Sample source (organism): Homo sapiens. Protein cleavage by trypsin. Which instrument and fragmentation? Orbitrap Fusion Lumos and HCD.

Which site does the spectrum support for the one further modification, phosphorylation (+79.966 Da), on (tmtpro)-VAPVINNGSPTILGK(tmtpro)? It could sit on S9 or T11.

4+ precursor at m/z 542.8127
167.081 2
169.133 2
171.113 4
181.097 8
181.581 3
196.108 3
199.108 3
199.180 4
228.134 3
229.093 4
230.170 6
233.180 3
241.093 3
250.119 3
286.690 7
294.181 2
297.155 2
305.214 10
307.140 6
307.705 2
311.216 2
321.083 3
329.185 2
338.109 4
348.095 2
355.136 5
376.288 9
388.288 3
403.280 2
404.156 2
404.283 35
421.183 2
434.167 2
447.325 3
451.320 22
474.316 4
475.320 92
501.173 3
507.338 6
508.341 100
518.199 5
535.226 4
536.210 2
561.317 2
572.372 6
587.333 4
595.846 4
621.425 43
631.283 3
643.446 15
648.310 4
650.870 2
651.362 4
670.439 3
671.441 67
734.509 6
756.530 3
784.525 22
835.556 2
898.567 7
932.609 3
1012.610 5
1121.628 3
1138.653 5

Site: S9. Peptide: (tmtpro)-VAPVINNGS(ph)PTILGK(tmtpro). S9 accounts for y5 at 835.556 and y6 at 932.609, which T11 cannot do.

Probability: 0.99
Assigned peaks: int LG = 171.113; int PT-H2O = 181.097; int PT = 199.108; int IN = 228.134; int NN = 229.093; intact tag = 305.214; y3++ = 311.216; a1 = 376.288; b1 = 404.283; a2 = 447.325; y1 = 451.320; b2 = 475.320; y2 = 508.341; b3 = 572.372; y3 = 621.425; a4 = 643.446; b4 = 671.441; y4 = 734.509; a5 = 756.530; b5 = 784.525; y5 = 835.556; b6 = 898.567; y6 = 932.609; b7 = 1012.610; b9-H3PO4 = 1138.653